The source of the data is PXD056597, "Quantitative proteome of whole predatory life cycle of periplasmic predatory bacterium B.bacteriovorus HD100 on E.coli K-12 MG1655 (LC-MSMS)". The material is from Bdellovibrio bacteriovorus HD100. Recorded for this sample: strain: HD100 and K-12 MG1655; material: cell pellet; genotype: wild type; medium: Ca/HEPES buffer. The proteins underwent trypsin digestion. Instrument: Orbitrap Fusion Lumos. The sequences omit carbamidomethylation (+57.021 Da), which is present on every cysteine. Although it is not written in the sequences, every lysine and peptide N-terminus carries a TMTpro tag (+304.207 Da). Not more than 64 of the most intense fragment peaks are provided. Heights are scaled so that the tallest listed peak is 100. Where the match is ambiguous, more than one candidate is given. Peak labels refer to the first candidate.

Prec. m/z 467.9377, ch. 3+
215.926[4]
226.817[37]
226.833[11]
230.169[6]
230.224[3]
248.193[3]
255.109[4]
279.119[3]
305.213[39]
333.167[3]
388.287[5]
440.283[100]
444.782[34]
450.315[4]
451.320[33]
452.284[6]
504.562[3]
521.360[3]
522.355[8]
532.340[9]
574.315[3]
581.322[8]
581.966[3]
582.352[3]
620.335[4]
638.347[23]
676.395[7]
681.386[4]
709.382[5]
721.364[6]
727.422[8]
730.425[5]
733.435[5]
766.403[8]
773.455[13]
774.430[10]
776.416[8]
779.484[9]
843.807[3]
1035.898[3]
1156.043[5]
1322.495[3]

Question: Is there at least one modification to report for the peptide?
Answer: Modifications to report: none.

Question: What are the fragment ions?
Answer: 451.320 [y1 +K], 522.355 [y2 +A], 452.284 [b1 +F], 581.322 [b2 +E], 638.347 [b3 +G], 709.382 [b4 +A], 766.403 [b5 +G], 676.395 [y4-NH3], 620.335 [b3-H2O], 681.386 [a4], 305.213 [whole tag]

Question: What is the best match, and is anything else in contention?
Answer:
1) FEGAGNAK	very high, 99%

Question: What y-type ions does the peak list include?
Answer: y1 and y2.

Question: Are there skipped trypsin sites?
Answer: There are none.

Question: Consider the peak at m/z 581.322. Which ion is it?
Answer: m/z 581.322 is assigned as b2, that is, the first 2 residues (FE), charge 1+.

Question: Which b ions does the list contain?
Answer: b1, b2, b3, b4 and b5.